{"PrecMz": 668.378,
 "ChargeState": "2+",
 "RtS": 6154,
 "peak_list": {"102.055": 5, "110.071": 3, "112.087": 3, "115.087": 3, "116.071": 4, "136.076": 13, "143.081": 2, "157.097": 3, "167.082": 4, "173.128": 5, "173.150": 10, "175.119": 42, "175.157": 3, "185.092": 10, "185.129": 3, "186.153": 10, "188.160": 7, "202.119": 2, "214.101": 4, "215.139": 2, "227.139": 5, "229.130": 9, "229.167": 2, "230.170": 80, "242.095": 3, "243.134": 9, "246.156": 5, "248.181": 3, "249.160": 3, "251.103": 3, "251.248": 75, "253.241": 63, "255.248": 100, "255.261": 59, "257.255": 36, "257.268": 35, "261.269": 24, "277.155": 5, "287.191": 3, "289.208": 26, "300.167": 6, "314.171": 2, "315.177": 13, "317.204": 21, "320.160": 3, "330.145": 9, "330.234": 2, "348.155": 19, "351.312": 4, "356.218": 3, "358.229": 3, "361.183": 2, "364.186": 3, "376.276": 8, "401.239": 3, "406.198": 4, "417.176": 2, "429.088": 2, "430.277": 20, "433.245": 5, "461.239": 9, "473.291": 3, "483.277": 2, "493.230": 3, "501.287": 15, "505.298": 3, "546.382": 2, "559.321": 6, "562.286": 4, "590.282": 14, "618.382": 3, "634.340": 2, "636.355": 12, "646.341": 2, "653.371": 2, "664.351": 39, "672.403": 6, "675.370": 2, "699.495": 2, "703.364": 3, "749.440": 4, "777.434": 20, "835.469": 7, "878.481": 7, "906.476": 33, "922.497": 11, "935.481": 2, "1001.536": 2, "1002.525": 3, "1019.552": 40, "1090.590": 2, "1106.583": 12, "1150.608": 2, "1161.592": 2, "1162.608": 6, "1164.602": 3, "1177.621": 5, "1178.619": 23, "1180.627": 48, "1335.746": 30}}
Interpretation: (tmt)-SPSYLELAAR, 99%
PTMs: a TMT 6/10/11-plex tag on the N-terminus
Explained intensity: 45%
Cleavages seen: 9 of 9
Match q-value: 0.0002
Source protein: Acyl-CoA dehydrogenase family member 11-like (A0A3Q2CU91)
Measured neutral mass: 1334.741 Da
Ion assignments: 175.119 = y1 +R; 246.156 = y2 +A; 430.277 = y4 +LA; 559.321 = y5 +E; 672.403 = y6 +L; 835.469 = y7 +Y; 922.497 = y8 +S; 317.204 = b1 +(tmt)-S; 501.287 = b3 +PS; 664.351 = b4 +Y; 777.434 = b5 +L; 906.476 = b6 +E; 1019.552 = b7 +L; 1090.590 = b8 +A; 229.130 = y2-NH3; 300.167 = y3-NH3; 1002.525 = y9-NH3; 483.277 = b3-H2O; 646.341 = b4-H2O; 289.208 = a1; 473.291 = a3; 636.355 = a4; 749.440 = a5; 878.481 = a6; 1335.746 = precursor; 314.171 = internal-ELA; 330.145 = internal-PSY-H2O; 348.155 = internal-PSY; 356.218 = internal-LEL; 364.186 = internal-SYL; 406.198 = internal-YLE; 461.239 = internal-PSYL; 493.230 = internal-SYLE; 590.282 = internal-PSYLE; 703.364 = internal-PSYLEL; 102.055 = imm. E; 112.087 = imm. R-NH3; 136.076 = imm. Y; 230.170 = whole tag

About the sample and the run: This one is from Cyprinodon variegatus. Sample details: run type: fraction series; material: liver; sex: male; TMT mix: 5 ethinyl estradiol 100 ng/L pools and 5 solvent control (DMSO) pools; time: 7 days exposure. Protein digestion was performed with trypsin. Mass spectrometer used: LTQ Orbitrap Elite.